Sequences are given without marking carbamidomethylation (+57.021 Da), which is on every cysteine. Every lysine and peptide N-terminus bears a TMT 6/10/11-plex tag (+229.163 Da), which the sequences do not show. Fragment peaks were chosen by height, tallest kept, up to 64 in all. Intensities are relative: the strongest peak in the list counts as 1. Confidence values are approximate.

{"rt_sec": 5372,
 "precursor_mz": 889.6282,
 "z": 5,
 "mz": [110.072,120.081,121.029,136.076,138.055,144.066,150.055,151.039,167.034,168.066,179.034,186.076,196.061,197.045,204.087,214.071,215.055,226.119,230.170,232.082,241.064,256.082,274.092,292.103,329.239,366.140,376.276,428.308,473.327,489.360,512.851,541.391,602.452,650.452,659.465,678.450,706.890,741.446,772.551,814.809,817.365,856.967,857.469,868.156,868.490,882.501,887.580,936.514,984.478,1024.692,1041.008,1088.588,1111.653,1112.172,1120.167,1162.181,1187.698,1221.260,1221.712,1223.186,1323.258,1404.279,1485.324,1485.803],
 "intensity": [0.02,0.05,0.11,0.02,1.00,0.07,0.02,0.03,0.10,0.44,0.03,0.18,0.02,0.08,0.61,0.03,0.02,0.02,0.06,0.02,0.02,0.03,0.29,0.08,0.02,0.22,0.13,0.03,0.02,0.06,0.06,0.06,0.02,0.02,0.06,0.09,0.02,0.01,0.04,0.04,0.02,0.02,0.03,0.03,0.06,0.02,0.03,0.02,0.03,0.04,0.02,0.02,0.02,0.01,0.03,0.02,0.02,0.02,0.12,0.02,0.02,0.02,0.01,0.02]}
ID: VVLHPN(HexNAc4Hex5NeuAc2)YSNVDIGLIK
Estimated confidence: highly likely
PTMs: an N-glycan of composition HexNAc4Hex5NeuAc2 on N6 | Precursor error: +4.0 ppm | Share of listed intensity explained: 77% | Bond coverage: 9 of 15 | Precursor neutral mass: 4443.105 Da | Stretches of unproven order: P5-V10, G13-L14
Peak assignments:
m/z 138.055: HexNAc fragment
m/z 204.087: HexNAc
m/z 168.066: HexNAc-2H2O
m/z 274.092: NeuAc-H2O
m/z 366.140: HexHexNAc
m/z 186.076: HexNAc-H2O
m/z 376.276: y1
m/z 1221.712: Y1²⁺
m/z 678.450: b4
m/z 292.103: NeuAc
m/z 144.066: HexNAc fragment
m/z 230.170: whole tag
m/z 541.391: b3
m/z 659.465: y4
m/z 489.360: y2
m/z 814.809: Y1³⁺
m/z 772.551: y5
m/z 1120.167: Y0²⁺
m/z 428.308: b2
m/z 887.580: y6
m/z 136.076: Imm-Y
m/z 650.452: a4
m/z 882.501: Y2³⁺
m/z 329.239: b1
m/z 110.072: Imm-H
m/z 1404.279: Y3²⁺
m/z 936.514: Y3³⁺

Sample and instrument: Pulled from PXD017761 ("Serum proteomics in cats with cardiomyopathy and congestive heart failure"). Sample from Felis catus. Recorded for this sample: material: serum. Proteolysis: trypsin. These spectra were measured on Q Exactive.